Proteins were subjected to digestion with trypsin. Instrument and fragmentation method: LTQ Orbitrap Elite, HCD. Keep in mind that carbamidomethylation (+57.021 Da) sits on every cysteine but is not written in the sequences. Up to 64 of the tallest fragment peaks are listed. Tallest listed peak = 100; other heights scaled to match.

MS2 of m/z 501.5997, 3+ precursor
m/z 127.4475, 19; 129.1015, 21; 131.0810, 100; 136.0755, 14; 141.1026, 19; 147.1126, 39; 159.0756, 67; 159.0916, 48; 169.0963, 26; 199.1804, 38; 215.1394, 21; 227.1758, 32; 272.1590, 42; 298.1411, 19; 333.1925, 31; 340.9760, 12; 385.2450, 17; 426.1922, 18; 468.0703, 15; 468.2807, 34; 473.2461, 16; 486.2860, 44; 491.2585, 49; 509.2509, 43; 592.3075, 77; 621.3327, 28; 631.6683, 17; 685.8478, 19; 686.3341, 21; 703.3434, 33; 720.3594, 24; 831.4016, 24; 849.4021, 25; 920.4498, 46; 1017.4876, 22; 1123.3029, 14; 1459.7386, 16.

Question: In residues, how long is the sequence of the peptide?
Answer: Length: 14 residues.

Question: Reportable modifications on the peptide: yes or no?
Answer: No modification to report.

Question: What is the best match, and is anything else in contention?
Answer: SALLTPAEQTGTWK - 0.99

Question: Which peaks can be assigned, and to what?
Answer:
129.1015 → y1-H2O+
131.0810 → a2+
141.1026 → internal PA-CO
147.1126 → y1+
159.0756 → b2+
159.0916 → W immonium
169.0963 → internal PA
199.1804 → internal LL-CO
215.1394 → internal LT
227.1758 → internal LL
272.1590 → b3+
333.1925 → y2+
385.2450 → b4+
468.2807 → b5-H2O+
473.2461 → y4-H2O+
486.2860 → b5+
491.2585 → y4+
509.2509 → y9++
592.3075 → y5+
703.3434 → y6-NH3+
720.3594 → y6+
831.4016 → y7-H2O+
849.4021 → y7+
920.4498 → y8+
1017.4876 → y9+

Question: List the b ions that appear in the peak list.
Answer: b2, b3, b4 and b5.

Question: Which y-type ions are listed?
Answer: y1, y2, y4, y5, y6, y7, y8 and y9.